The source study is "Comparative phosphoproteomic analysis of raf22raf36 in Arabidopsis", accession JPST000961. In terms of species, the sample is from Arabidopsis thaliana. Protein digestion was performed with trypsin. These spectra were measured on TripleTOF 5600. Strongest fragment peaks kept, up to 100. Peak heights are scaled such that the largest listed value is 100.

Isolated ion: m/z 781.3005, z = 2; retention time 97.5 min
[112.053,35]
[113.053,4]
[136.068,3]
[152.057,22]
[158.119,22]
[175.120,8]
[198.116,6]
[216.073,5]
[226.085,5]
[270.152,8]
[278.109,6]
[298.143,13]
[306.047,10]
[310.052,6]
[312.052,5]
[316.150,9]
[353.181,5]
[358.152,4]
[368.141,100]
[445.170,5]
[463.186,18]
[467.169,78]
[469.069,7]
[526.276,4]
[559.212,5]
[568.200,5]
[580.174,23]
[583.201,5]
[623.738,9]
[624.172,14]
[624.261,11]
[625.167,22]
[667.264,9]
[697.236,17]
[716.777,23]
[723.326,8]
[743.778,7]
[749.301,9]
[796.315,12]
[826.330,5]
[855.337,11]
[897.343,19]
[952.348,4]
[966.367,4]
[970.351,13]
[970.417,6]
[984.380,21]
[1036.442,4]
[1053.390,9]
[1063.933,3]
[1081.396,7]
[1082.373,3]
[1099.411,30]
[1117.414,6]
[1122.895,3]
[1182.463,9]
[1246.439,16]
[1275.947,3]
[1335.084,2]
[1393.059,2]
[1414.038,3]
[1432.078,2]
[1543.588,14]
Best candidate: DSIM(+15.99)DSTVNC(+305.07)R - fairly confident
Modifications: oxidation on M4 and glutathionylation on C10
Theoretical neutral mass: 1560.5854 Da
Mass error: +0.6 ppm
Cleavages seen: 8 of 10
Fragment matches: 175.120 y(1) | 298.143 b(3)-H2O | 316.150 b(3) | 445.170 b(4)-H2O | 463.186 b(4) | 583.201 y(2) | 623.738 y(8)++ | 697.236 y(3) | 749.301 p-CH4SO++ | 796.315 y(4) | 897.343 y(5) | 966.367 y(6)-H2O | 984.380 y(6) | 1081.396 y(7)-H2O | 1082.373 y(7)-NH3 | 1099.411 y(7) | 1246.439 y(8)